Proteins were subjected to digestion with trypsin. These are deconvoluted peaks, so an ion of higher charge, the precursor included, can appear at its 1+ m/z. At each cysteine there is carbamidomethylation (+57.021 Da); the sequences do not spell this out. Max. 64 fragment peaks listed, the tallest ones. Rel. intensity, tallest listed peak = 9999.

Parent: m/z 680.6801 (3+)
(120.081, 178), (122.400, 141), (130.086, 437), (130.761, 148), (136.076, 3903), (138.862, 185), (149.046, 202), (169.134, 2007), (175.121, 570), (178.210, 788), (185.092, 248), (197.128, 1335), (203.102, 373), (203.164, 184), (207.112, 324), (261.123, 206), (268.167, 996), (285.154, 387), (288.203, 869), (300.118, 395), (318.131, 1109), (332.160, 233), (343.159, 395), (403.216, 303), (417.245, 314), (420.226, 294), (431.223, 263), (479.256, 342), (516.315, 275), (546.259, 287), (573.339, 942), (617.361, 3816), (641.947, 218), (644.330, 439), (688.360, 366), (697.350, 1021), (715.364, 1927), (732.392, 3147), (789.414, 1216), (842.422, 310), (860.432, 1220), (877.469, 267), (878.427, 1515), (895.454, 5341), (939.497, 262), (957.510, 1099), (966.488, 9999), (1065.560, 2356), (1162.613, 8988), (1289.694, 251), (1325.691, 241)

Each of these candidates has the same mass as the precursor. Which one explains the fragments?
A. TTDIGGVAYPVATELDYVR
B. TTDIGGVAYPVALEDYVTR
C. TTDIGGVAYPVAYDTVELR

Answer: C (TTDIGGVAYPVAYDTVELR).

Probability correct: 0.99
What each peak is:
ion	m/z
y1	175.121
y2	288.203
y3	417.245
y4	516.315
y5	617.361
y6	732.392
y7	895.454
y8	966.488
y9	1065.560
y10	1162.613
y11	1325.691
b2	203.102
b3	318.131
b7	644.330
b8	715.364
b9	878.427
b2-H2O	185.092
b3-H2O	300.118
b8-H2O	697.350
internal PV-CO	169.134
internal PV	197.128
internal YP	261.123
internal PVA	268.167
internal GGVA	285.154
internal AYP	332.160
internal DIGG	343.159
internal PVAYD	546.259
Imm-Y	136.076